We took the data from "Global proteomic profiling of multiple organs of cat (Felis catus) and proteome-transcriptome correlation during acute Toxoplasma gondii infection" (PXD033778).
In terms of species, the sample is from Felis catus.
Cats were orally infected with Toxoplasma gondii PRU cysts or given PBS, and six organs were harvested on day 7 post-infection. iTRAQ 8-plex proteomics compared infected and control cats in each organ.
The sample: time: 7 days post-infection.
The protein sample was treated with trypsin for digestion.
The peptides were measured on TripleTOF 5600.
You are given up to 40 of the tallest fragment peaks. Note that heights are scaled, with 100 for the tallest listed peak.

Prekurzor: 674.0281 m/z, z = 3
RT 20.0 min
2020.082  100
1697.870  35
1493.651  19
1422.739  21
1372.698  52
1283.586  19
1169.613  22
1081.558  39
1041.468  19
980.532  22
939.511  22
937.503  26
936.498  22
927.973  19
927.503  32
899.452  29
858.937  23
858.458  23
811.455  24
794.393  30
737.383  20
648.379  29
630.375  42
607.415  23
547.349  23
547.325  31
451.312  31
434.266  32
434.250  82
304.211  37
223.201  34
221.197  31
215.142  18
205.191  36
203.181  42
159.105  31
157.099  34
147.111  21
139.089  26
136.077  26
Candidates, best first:
- (+304.21)-ELTYQTEEDRK(+304.21) [99%]
Mods: an iTRAQ 8-plex tag on the N-terminus and an iTRAQ 8-plex tag on K11 | Chemical formula: C73[13C]14H142N22[15N]2O30 | Precursor error: -5.4 ppm | Cleavages seen: 9 of 10
Fragment annotation: Imm-Y 136.08; y_2^2+ 304.21; b_1 434.25; y_1 451.31; b_2 547.35; y_2 607.42; b_3-18 630.38; b_3 648.38; y_9^2+ 737.38; b_4 811.46; b_5 939.51; y_5 980.53; y_6 1081.56; b_7 1169.61; y_8 1372.70; prec 2020.08